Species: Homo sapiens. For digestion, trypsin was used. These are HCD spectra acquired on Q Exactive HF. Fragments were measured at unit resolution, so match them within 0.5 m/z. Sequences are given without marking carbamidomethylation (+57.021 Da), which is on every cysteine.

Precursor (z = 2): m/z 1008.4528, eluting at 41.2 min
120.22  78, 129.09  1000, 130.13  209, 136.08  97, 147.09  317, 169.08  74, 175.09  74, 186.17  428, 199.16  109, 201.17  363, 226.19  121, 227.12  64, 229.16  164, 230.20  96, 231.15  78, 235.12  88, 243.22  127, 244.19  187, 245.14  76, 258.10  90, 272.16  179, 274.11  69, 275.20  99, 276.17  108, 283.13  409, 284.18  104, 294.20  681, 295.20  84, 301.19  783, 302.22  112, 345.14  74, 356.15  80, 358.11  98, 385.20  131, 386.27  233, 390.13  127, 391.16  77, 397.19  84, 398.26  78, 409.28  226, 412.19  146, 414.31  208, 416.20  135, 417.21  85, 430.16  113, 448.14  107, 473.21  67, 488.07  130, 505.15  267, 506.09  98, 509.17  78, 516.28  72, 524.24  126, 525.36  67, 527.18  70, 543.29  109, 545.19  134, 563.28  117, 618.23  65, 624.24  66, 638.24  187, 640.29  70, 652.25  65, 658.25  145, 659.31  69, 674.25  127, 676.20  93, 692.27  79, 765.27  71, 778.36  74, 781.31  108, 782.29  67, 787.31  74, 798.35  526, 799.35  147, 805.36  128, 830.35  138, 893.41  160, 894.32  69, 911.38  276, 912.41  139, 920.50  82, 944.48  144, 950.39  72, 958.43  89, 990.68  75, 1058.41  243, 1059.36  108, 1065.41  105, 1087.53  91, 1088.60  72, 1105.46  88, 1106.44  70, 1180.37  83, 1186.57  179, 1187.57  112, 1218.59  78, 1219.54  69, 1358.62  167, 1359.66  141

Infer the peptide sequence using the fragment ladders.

Since the precursor at m/z 1008.4528 has charge 2+, its neutral mass is 2014.891 Da.

Stepping through the y ions from the C-terminus, beginning from water plus a proton (19.018):
y1 147.09: +128.07 = K/Q
y2 294.20: +147.11 = F
y3 409.28: +115.08 = D
y4 524.24: +114.96 = D
y5 638.24: +114.00 = N
y6 798.35: +160.11 = C(+57.02)
y7 911.38: +113.03 = L/I
y8 1058.41: +147.03 = F
y9 1186.57: +128.16 = K/Q
y11 1358.62: +172.05 = a gap that may be A + T, or D + G (this step gives no order)
Last y ion to whole peptide (MH+): 657.28 = an unresolved gap

Stepping through the b ions from the N-terminus, beginning from a proton (1.007):
b2 186.17: +185.16 = a gap that may be A + N, or G + K/Q (this step gives no order)
b3 301.19: +115.02 = D
b4 414.31: +113.12 = L/I
b5 543.29: +128.98 = E
b6 658.25: +114.96 = D
b8 830.35: +172.10 = a gap that may be A + T, or D + G (this step gives no order)
b9 958.43: +128.08 = K/Q
b10 1105.46: +147.03 = F
b11 1218.59: +113.13 = L/I

Partial sequence: (185.16 Da)DLED(172.10 Da)(K/Q)FLCNDDF(K/Q). L is written for L/I.

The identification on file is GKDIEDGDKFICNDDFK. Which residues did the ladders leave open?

The gap of 185.16 is GK, calculated 185.116.
The gap of 172.10 is GD, calculated 172.048.
The whole peptide comes to 2014.894 Da, against 2014.891 measured.

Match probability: 99%
Ions assigned: 120.22 = immonium F | 129.09 = y1-H2O | 147.09 = y1 | 169.08 = b2-NH3 | 186.17 = b2 | 276.17 = y2-H2O | 283.13 = b3-H2O | 294.20 = y2 | 301.19 = b3 | 386.27 = a4 | 397.19 = b4-NH3 | 409.28 = y3 | 414.31 = b4 | 524.24 = y4 | 543.29 = b5 | 638.24 = y5 | 640.29 = b6-H2O | 658.25 = b6 | 659.31 = b6 isotope | 781.31 = y6-NH3 | 782.29 = y6-NH3 isotope | 798.35 = y6 | 799.35 = y6 isotope | 830.35 = b8 | 893.41 = y7-H2O | 911.38 = y7 | 912.41 = y7 isotope | 958.43 = b9 | 1058.41 = y8 | 1059.36 = y8 isotope | 1087.53 = b10-H2O | 1105.46 = b10 | 1106.44 = b10 isotope | 1186.57 = y9 | 1187.57 = y9 isotope | 1218.59 = b11 | 1219.54 = b11 isotope | 1358.62 = y11 | 1359.66 = y11 isotope